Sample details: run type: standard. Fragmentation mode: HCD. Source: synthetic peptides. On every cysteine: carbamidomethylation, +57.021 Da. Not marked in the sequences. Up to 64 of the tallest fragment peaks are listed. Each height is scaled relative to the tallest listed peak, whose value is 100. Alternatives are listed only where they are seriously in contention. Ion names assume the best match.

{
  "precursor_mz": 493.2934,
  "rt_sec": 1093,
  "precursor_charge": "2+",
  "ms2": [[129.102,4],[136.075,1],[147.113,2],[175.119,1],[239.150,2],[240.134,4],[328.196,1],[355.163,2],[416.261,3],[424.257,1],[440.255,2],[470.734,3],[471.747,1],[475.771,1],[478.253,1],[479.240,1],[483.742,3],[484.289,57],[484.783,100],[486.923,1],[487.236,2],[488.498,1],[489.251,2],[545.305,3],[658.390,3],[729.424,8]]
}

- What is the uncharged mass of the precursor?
  984.572 Da, obtained as 2 × (m/z − 1.00728).

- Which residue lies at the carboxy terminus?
  That is arginine (R).

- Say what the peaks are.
  175.119: y1
239.150: b2-H2O
240.134: b2-NH3
328.196: b3
416.261: y4
424.257: b4-NH3
484.289: precursor-H2O(2+)
484.783: precursor-NH3(2+)
545.305: y5
658.390: y6
729.424: y7

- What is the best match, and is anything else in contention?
  QKALEAAVR [99%]

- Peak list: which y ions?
  y1, y4, y5, y6 and y7.

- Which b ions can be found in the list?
  b3.

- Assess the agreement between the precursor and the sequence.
  Calculated m/z: 493.2931; error: +0.6 ppm.